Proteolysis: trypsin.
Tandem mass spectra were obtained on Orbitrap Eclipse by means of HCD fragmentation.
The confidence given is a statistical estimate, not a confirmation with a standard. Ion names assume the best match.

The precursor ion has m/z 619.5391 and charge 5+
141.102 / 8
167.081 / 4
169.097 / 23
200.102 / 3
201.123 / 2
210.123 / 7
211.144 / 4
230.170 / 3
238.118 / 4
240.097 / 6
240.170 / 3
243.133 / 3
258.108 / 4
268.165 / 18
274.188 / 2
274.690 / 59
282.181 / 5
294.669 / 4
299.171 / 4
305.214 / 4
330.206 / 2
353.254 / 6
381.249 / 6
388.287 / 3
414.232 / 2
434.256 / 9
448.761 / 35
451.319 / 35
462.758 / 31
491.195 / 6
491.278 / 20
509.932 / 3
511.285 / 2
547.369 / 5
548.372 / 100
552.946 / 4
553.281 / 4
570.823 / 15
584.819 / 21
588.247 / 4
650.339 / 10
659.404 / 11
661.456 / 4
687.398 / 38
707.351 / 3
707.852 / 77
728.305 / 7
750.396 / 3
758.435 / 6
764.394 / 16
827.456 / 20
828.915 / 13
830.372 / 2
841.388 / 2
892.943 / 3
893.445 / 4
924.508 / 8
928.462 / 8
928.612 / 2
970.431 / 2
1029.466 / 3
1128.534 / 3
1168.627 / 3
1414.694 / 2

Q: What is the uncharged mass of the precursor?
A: Using (m/z − 1.00728) × 5, the mass is 3092.659 Da.

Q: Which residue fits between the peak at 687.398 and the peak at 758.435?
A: The match is alanine (A): gap 71.037, residue mass 71.037.

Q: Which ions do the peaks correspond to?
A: 451.319 = y1 +K(tmtpro) | 548.372 = y2 +P | 274.690 = y2(2+) | 661.456 = y3 +I | 928.612 = y6 +PAV | 1168.627 = y18(2+) | 434.256 = b1 +(tmtpro)-E | 491.278 = b2 +G | 687.398 = b4 +PV | 758.435 = b5 +A | 827.456 = b6-98 | 924.508 = b7-98 | 1414.694 = b11-98 | 659.404 = a4 | 141.102 = internal PA-28 | 169.097 = internal PA | 200.102 = internal QA | 211.144 = internal LP | 240.097 = internal EQ-18 | 243.133 = internal LE | 258.108 = internal EQ | 268.165 = internal PVA | 282.181 = internal LPA | 299.171 = internal QAV | 381.249 = internal AVLP | 491.195 = internal PFMD | 588.247 = internal PPFMD | 305.214 = tag ion

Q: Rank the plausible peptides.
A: (tmtpro)-EGPVAS(ph)PPFMDLEQAVLPAVIPK(tmtpro)
Reliability: secure

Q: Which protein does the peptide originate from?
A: Serine/threonine-protein kinase WNK1 (WNK1, Q9H4A3), residues 1973 to 1995.

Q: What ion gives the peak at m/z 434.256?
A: The annotation at m/z 434.256 is b1, which stands for the first residue (E), charge 1+.

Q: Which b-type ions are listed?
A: b1, b2, b4 and b5.

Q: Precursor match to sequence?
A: Taking 619.5376 as the calculated m/z, the error equals +2.3 ppm.